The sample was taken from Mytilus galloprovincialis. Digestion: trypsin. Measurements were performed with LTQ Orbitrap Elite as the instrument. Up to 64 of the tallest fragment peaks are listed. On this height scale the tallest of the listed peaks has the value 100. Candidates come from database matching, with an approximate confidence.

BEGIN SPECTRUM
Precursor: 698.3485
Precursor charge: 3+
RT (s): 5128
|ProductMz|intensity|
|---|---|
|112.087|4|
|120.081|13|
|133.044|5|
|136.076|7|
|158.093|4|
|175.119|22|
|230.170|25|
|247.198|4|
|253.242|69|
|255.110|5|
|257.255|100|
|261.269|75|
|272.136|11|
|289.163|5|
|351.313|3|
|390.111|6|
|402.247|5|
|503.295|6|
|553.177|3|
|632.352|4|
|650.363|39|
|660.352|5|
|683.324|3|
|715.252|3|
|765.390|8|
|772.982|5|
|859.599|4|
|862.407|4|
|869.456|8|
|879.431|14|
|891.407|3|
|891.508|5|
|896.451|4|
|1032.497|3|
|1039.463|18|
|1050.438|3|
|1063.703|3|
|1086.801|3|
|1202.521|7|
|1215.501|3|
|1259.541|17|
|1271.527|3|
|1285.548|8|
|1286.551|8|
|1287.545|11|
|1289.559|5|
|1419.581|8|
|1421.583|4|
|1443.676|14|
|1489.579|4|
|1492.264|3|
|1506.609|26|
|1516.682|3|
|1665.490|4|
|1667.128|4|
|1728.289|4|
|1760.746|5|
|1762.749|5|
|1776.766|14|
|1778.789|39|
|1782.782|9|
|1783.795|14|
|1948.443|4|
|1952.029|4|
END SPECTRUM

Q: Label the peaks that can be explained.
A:
m/z 112.087: imm(R-NH3)
m/z 120.081: imm(F)
m/z 133.044: imm(C(cam))
m/z 136.076: imm(Y)
m/z 158.093: y1-NH3
m/z 175.119: y1
m/z 230.170: tag ion
m/z 272.136: y2-NH3
m/z 289.163: y2
m/z 390.111: int(C(cam)ND)
m/z 402.247: y3
m/z 503.295: y4
m/z 632.352: y5-H2O
m/z 650.363: y5
m/z 765.390: y6
m/z 862.407: y7-NH3
m/z 879.431: y7
m/z 891.508: b4
m/z 1039.463: y8
m/z 1202.521: y9
m/z 1259.541: y10
m/z 1419.581: y11
m/z 1443.676: b8
m/z 1489.579: y12-NH3
m/z 1506.609: y12

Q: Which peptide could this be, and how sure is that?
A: (tmt)-K(tmt)SC(cam)GYC(cam)NDFTINR (near certain)

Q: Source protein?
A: Metalloendopeptidase (MGAL_10B038792, A0A8B6CNH6), residues 430 to 442.

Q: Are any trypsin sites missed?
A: 1 altogether: after K1.